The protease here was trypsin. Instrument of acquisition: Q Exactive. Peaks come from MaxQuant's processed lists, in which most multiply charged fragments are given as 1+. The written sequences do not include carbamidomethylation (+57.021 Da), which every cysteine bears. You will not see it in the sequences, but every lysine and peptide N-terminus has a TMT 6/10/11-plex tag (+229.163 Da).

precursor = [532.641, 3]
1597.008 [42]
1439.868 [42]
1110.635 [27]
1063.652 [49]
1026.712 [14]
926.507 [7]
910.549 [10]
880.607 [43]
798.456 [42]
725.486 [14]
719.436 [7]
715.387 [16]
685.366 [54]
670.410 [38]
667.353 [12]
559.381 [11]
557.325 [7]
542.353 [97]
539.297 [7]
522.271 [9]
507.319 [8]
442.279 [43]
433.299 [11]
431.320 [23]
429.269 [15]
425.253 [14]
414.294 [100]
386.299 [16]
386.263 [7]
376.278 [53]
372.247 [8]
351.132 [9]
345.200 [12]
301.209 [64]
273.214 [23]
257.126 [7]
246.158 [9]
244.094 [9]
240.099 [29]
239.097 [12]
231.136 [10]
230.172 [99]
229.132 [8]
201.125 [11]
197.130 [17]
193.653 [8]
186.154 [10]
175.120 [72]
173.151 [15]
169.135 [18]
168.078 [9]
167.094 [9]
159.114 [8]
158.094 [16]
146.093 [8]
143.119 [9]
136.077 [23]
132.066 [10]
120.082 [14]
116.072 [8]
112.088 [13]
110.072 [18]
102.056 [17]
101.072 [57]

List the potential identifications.
AIQQQIENPVAR (99%)

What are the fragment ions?
m/z 175.120: y1
m/z 246.158: y2
m/z 442.279: y4
m/z 685.366: y6
m/z 926.507: y8
m/z 301.209: b1
m/z 414.294: b2
m/z 542.353: b3
m/z 670.410: b4
m/z 158.094: y1-NH3
m/z 229.132: y2-NH3
m/z 425.253: y4-NH3
m/z 539.297: y5-NH3
m/z 667.353: y6-H2O
m/z 273.214: a1
m/z 386.299: a2
m/z 798.456: prec 2+
m/z 169.135: int(PV-CO)
m/z 197.130: int(PV)
m/z 244.094: int(EN)
m/z 257.126: int(QQ)
m/z 101.072: imm Q
m/z 102.056: imm E
m/z 112.088: imm R-NH3
m/z 230.172: cleaved tag

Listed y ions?
y1, y2, y4, y6 and y8.

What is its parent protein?
Chaperone protein ClpB (clpB1, Q0K9H5), residues 822 to 833.